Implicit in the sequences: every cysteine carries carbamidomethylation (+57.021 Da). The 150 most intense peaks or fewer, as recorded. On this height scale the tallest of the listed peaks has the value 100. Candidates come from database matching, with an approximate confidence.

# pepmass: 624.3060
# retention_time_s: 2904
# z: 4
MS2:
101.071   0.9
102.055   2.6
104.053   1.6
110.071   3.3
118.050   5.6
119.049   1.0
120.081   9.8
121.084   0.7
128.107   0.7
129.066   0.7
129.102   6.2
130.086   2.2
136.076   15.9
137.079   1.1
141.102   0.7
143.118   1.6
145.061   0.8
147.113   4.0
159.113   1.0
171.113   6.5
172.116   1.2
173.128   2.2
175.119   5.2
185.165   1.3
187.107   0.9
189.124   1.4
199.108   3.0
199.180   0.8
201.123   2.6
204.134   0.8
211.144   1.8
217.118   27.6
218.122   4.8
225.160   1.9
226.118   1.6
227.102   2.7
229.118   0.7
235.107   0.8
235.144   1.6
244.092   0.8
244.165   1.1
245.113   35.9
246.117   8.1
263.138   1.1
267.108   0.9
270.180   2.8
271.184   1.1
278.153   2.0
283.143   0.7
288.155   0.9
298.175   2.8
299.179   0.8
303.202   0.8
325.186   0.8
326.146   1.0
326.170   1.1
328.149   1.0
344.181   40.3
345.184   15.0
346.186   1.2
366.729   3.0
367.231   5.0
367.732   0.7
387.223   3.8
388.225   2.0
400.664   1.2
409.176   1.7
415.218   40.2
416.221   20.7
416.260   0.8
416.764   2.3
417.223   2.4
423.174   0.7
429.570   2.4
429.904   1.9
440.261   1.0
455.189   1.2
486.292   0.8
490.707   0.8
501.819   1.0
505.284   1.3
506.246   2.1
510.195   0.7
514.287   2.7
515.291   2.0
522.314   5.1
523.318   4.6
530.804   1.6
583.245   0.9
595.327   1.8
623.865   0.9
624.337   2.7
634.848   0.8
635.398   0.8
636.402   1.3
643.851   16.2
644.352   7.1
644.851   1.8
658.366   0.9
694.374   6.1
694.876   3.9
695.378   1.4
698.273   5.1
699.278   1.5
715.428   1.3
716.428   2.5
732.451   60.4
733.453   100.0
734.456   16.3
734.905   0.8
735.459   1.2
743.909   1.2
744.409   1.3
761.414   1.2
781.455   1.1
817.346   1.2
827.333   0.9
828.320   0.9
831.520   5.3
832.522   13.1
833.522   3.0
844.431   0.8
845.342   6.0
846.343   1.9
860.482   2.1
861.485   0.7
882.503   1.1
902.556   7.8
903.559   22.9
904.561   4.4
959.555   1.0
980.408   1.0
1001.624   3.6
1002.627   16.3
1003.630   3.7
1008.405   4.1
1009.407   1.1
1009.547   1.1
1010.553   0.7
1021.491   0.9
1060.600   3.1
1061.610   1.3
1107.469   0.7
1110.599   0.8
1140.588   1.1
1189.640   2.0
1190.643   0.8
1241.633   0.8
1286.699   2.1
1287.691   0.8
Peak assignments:
ion	m/z
y1	147.113
y2	278.153
y4	506.246
y6	761.414
y7	860.482
y8	959.555
y9	1060.600
y9++	530.804
y10	1189.640
y10++	595.327
y11	1286.699
y11++	643.851
y11+++	429.570
y12++	694.374
y13++	743.909
b3	326.146
b4	455.189
b5	583.245
b6	698.273
b7	845.342
b7++	423.174
b8	1008.405
b9	1107.469
y1-H2O	129.102
y1-NH3	130.086
y4-NH3++	245.113
y11-H2O++	634.848
y13-H2O++	734.905
b7-H2O	827.333
b7-NH3	828.320
a7	817.346
a8	980.408
VTP internal	298.175
TPE internal	328.149
HEQD internal	510.195
imm Q	101.071
imm E	102.055
imm M	104.053
imm H	110.071
imm F	120.081
imm Y	136.076
imm F M+1	121.084
imm Y M+1	137.079
VTP internal M+1	299.179
y11+++ M+1	429.904
y11++ M+1	644.352
y11++ M+2	644.851
y12++ M+1	694.876
y12++ M+2	695.378
b6 M+1	699.278
y13++ M+1	744.409
b7 M+1	846.343
y7 M+1	861.485
b8 M+1	1009.407
y9 M+1	1061.610
y10 M+1	1190.643
y11 M+1	1287.691
Best candidate: STHEQDFYVTPETVVRVPMMK (prob. 99%)
Modified residues: none | Elemental formula: C110H172N28O34S2 | Monoisotopic mass: 2493.2032 Da | Precursor mass error: -3.3 ppm | Intensity explained: 26% | Bonds covered: 16 of 20 | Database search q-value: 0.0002

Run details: Digestion: trypsin. The data come from Q Exactive HF-X.